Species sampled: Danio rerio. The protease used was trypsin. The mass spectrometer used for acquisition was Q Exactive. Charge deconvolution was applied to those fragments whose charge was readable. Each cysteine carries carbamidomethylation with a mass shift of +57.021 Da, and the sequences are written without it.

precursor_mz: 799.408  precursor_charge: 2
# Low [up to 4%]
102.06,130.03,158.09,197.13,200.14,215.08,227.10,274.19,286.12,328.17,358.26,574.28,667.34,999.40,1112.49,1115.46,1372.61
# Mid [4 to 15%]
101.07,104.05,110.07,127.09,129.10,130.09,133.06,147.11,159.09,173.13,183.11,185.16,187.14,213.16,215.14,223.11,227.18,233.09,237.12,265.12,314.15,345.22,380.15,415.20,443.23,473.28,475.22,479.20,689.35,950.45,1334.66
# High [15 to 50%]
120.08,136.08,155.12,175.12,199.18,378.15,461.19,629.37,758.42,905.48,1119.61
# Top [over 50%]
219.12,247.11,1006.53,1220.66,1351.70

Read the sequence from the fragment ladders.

Since the precursor at m/z 799.408 has charge 2+, its neutral mass is 1596.801 Da.

y series (read from the C-terminus; start 19.018, water plus a proton):
y1 175.12: +156.10 = R
y2 274.19: +99.07 = V
y3 345.22: +71.03 = A
y4 473.28: +128.06 = Q
y 629.37: +156.09 = a gap that may be R, or G + V (this step gives no order)
y 758.42: +129.05 = E
y 905.48: +147.06 = F
y 1006.53: +101.05 = T
y 1119.61: +113.08 = L/I
y 1220.66: +101.05 = T
y 1351.70: +131.04 = M
Subtracting the last y ion from MH+: 246.11 = a gap that may be M(+15.99) + V (this step gives no order)

Start at 1.007 (a proton) and follow the b series from the N-terminus:
b2 247.11: +246.10 = a gap that may be M(+15.99) + V (this step gives no order)
b3 378.15: +131.04 = M
b4 479.20: +101.05 = T

What the steps support is [246.10]MTLTFE[156.09]QAVR; they leave the rest open. I and L are not distinguished.

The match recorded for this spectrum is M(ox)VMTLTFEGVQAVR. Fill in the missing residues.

246.10 = M(ox)V (calculated 246.104)
156.09 = GV (calculated 156.090)
The whole peptide comes to 1596.800 Da, against 1596.801 measured.

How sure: confident, 99%
Identified fragments: {"101.07": "imm Q", "102.06": "imm E", "104.05": "imm M", "120.08": "imm F", "158.09": "y1-NH3", "175.12": "y1", "183.11": "b2-CH4SO", "187.14": "TL-CO internal", "197.13": "TL-H2O internal", "215.08": "MT-H2O internal", "215.14": "TL internal", "219.12": "a2", "233.09": "MT internal", "247.11": "b2", "274.19": "y2", "314.15": "b3-CH4SO", "345.22": "y3", "378.15": "b3", "415.20": "b4-CH4SO", "461.19": "b4-H2O", "473.28": "y4", "479.20": "b4", "574.28": "b5-H2O", "629.37": "y6", "758.42": "y7", "905.48": "y8", "1006.53": "y9", "1119.61": "y10", "1220.66": "y11", "1351.70": "y12"}